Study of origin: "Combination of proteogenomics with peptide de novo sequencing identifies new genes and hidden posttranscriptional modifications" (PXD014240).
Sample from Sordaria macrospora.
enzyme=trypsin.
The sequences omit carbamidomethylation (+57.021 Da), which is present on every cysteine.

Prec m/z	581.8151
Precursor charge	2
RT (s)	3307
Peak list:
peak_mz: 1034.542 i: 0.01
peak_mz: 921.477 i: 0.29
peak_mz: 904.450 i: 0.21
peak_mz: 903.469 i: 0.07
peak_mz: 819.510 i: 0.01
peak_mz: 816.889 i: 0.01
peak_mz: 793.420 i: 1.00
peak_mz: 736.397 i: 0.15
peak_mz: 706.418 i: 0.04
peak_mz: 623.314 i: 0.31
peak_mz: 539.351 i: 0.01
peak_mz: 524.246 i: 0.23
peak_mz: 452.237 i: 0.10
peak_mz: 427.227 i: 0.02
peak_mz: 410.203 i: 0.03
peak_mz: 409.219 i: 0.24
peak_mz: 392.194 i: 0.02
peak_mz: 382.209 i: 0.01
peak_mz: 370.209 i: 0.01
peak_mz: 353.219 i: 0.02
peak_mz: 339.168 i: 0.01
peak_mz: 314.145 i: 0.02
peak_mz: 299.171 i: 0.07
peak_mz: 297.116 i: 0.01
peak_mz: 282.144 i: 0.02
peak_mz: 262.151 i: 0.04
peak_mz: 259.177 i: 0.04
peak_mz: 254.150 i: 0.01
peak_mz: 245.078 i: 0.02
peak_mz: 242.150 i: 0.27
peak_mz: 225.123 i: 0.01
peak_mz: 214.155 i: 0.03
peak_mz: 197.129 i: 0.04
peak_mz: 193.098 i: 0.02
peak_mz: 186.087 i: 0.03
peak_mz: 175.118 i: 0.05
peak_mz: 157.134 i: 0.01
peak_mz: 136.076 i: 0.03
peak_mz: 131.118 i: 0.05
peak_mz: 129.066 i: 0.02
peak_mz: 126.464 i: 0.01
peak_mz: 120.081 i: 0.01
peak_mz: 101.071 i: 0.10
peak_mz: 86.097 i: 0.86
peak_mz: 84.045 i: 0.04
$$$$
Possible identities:
1. GAIQGLVDFSR	almost certain
Formula: C51H83N15O16
Calculated mass: 1161.6142 Da
Error: +1.2 ppm
Intensity explained: 91%
Bond coverage: 9 of 10
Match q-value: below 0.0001
Protein: Purine nucleoside permease (SMACR_03568, A0A8S9A639)
Species: Sordaria macrospora
Observed mass: 1161.616 Da
Fragment ions:
84.045: immonium Q-NH3
86.097: immonium L/I
101.071: a2+
120.081: immonium F
129.066: b2+
175.118: y1+
186.087: int. QG
214.155: a3+
242.150: b3+
262.151: y2+
299.171: int. IQG
370.209: b4+
392.194: y3-NH3+
409.219: y3+
410.203: b5-NH3+
427.227: b5+
452.237: y8-H2O++
524.246: y4+
623.314: y5+
736.397: y6+
793.420: y7+
903.469: y8-H2O+
904.450: y8-NH3+
921.477: y8+